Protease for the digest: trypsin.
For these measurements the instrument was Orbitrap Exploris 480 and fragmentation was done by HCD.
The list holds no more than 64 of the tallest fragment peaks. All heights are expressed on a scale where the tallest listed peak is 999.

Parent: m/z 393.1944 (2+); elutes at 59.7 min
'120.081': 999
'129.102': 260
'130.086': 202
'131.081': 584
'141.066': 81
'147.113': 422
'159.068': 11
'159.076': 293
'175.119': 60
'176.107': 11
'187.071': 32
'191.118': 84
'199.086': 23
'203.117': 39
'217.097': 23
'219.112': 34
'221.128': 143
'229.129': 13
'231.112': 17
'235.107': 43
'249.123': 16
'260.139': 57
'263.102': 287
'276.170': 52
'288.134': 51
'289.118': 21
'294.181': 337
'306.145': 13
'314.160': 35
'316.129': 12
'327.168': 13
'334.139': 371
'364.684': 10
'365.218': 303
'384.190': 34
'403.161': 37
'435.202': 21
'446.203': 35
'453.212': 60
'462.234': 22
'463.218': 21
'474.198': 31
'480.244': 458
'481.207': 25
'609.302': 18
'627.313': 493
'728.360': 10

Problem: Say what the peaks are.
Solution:
  120.08 imm(F)
  131.08 a2
  627.31 y5
  480.24 y4
  147.11 y1
  334.14 int FDA
  294.18 y2
  365.22 y3
  159.08 b2
  263.10 int FD
  129.10 y1-H2O
  130.09 y1-NH3
  221.13 int TF-CO
  191.12 int AF-CO
  141.07 b2-H2O
  276.17 y2-H2O
  288.13 b3-H2O
  235.11 int FD-CO
  403.16 b4-H2O
  314.16 y5(2+)
  219.11 int AF
  384.19 prec-H2O(2+)
  187.07 int DA
  474.20 b5-H2O
  481.21 int FDAF
  462.23 y4-H2O
  463.22 y4-NH3
  609.30 y5-H2O
  231.11 int TF-H2O
  249.12 int TF
  306.15 b3
  728.36 y6
  364.68 y6(2+)

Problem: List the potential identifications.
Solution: GTFDAFK (prob. 99%)

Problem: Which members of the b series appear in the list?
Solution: b2 and b3.